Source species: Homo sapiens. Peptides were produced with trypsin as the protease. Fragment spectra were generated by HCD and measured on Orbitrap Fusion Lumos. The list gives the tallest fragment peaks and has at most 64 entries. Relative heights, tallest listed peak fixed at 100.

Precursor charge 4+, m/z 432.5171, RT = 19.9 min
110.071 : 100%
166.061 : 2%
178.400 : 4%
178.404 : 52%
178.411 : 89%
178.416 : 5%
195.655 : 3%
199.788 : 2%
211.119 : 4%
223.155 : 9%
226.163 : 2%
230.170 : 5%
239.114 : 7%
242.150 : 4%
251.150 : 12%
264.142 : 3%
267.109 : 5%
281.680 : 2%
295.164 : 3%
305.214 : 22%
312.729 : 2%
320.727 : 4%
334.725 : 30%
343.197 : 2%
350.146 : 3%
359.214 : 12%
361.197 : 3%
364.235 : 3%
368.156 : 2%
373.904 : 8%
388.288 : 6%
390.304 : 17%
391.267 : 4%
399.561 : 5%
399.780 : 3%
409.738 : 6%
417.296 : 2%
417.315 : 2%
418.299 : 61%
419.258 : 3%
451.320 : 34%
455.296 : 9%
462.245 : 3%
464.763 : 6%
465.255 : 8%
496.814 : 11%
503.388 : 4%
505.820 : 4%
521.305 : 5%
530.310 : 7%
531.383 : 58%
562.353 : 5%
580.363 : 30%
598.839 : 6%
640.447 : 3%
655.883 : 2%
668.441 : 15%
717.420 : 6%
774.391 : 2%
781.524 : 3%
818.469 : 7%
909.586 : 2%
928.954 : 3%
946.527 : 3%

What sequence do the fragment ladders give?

The precursor, m/z 432.5171 with charge state 4+, has neutral mass 1726.039 Da.

The y series goes from the C-terminus, and its starting value is water plus a proton (19.018):
y1 451.320: +432.302 = K(+304.21)
y2 580.363: +129.043 = E
y3 717.420: +137.057 = H
y4 818.469: +101.049 = T
y5 946.527: +128.058 = Q
Last y ion to whole peptide (MH+): 780.52 = an unread stretch

In the b series, reading runs from the N-terminus and begins at a proton (1.007):
b1 418.299: +417.292 = L/I with the terminal +304.21
b2 531.383: +113.084 = L/I
b3 668.441: +137.058 = H
b4 781.524: +113.083 = L/I
b5 909.586: +128.062 = Q

matched_peptide = [+304.2071]-ILHIQTHEK[+304.2071]; calculated_mass = 1726.039 Da. Caveat: nothing in these steps tells L from I.

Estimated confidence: 99%
Peaks accounted for: 110.071 imm H, 211.119 TH-CO internal, 223.155 LH-CO internal, 226.163 y1++, 239.114 TH internal, 242.150 IQ internal, 251.150 LH internal, 267.109 HE internal, 281.680 y2-H2O++, 305.214 tag ion, 334.725 b3++, 343.197 IQT internal, 350.146 THE-H2O internal, 359.214 y3++, 364.235 LHI internal, 368.156 THE internal, 390.304 a1, 391.267 b4++, 399.561 y7+++, 409.738 y4++, 418.299 b1, 451.320 y1, 455.296 b5++, 464.763 y5-H2O++, 465.255 y5-NH3++, 496.814 b6-H2O++, 503.388 a2, 505.820 b6++, 521.305 y6-H2O++, 530.310 y6++, 531.383 b2, 562.353 y2-H2O, 580.363 y2, 598.839 y7++, 640.447 a3, 668.441 b3, 717.420 y3, 781.524 b4, 818.469 y4, 909.586 b5, 946.527 y5